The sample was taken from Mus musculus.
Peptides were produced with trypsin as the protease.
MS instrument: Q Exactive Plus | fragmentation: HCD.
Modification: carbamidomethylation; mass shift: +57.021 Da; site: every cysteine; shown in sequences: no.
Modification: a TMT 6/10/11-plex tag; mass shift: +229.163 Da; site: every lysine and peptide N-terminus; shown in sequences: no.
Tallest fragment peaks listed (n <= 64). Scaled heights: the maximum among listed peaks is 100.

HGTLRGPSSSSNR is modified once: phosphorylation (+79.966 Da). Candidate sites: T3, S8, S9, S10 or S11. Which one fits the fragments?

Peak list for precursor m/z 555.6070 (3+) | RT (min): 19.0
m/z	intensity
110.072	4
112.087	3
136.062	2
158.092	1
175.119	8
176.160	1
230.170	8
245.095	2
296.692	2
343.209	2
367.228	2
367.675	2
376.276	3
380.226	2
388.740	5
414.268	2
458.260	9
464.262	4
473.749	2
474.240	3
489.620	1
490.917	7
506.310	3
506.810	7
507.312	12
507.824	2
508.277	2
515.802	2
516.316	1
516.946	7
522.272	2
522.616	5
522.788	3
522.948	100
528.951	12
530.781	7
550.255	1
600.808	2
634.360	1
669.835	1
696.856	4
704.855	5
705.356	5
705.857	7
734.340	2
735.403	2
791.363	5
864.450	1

The site is T3, and the peptide is written HGT[Phospho]LRGPSSSSNR. When tested against y9++ at 474.240, y10++ at 530.781 and y8+ at 791.363, the placement at T3 holds and the placement at S8 does not. Take y9++ at 474.240, y10++ at 530.781 and y8+ at 791.363: this evidence fits T3 and not S9. The evidence from y9++ at 474.240, y10++ at 530.781 and y8+ at 791.363 fits T3 and not S10.

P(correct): 99%
Assigned peaks: y1+ 175.119 | y5+ 550.255 | y7+ 734.340 | y7++ 367.675 | y8+ 791.363 | y9++ 474.240 | y10++ 530.781 | b1+ 367.228 | y1-NH3+ 158.092 | y12-H3PO4++ 600.808 | b5-H3PO4++ 388.740 | b12-H3PO4++ 696.856 | parent-H3PO4+++ 522.948 | imm. H 110.072 | imm. R-NH3 112.087 | tag ion 230.170